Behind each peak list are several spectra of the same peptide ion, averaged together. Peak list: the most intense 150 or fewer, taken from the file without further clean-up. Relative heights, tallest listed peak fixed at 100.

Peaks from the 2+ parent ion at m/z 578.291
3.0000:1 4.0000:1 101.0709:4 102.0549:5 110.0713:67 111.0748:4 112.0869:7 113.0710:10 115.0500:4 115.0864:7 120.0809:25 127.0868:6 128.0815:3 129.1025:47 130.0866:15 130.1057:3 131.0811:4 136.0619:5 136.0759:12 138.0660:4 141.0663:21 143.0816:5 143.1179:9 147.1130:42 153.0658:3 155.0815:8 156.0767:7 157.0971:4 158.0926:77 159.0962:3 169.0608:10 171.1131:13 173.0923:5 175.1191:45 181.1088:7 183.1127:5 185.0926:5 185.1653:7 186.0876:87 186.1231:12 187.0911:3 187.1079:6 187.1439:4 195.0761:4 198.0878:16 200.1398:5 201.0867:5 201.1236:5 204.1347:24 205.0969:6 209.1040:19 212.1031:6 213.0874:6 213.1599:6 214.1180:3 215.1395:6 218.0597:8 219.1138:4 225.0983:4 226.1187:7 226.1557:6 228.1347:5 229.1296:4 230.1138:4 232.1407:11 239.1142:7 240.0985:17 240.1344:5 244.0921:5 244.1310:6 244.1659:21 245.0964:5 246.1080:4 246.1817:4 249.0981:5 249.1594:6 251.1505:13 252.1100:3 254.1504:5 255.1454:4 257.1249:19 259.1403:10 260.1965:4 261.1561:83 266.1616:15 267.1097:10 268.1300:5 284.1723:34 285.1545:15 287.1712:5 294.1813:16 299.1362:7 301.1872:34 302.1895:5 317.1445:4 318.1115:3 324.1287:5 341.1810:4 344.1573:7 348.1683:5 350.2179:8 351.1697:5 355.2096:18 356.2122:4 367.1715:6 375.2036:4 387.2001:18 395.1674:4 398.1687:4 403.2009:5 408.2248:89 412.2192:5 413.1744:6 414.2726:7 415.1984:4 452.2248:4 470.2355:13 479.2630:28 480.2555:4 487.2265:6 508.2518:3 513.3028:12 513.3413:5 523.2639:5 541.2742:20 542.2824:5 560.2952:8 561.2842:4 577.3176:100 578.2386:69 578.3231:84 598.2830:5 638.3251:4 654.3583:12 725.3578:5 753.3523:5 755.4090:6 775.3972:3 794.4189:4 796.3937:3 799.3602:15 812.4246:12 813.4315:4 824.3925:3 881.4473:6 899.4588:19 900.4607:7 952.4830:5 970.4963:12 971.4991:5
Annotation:
* 147.1130 = y1 +K
* 284.1723 = y2 +H
* 355.2096 = y3 +A
* 470.2355 = y4 +D
* 541.2742 = y5 +A
* 654.3583 = y6 +L
* 755.4090 = y7 +T
* 812.4246 = y8 +G
* 899.4588 = y9 +S
* 970.4963 = y10 +A
* 186.0876 = b2 +NA
* 257.1249 = b3 +A
* 344.1573 = b4 +S
* 129.1025 = y1-H2O
* 130.0866 = y1-NH3
* 266.1616 = y2-H2O
* 452.2248 = y4-H2O
* 523.2639 = y5-H2O
* 794.4189 = y8-H2O
* 881.4473 = y9-H2O
* 952.4830 = y10-H2O
* 169.0608 = b2-NH3
* 239.1142 = b3-H2O
* 240.0985 = b3-NH3
* 598.2830 = b7-NH3
* 158.0926 = a2
* 229.1296 = a3
* 212.1031 = int AAS-H2O
* 230.1138 = int AAS
* 246.1080 = int SGT
* 317.1445 = int ASGT
* 324.1287 = int DAH
* 395.1674 = int ADAH
* 110.0713 = Imm-H
* 111.0748 = Imm-H 13C
* 130.1057 = y1-H2O 13C
* 159.0962 = a2 13C
* 187.0911 = b2 13C
* 356.2122 = y3 13C
* 542.2824 = y5 13C
* 813.4315 = y8 13C
* 900.4607 = y9 13C
* 971.4991 = y10 13C
Peptide call: NAASGTLADAHK
Confidence: confident
Modified residues: none | Calculated mass: 1154.5680 Da | Intensity explained: 35% | Backbone bonds with an ion: 10 of 11 | Source protein: Murein DD-endopeptidase MepH (mepH, P76190) | Protein positions: 123-134 | Taxon: Escherichia coli

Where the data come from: Species of origin: Escherichia coli. Precursor fragmentation: HCD.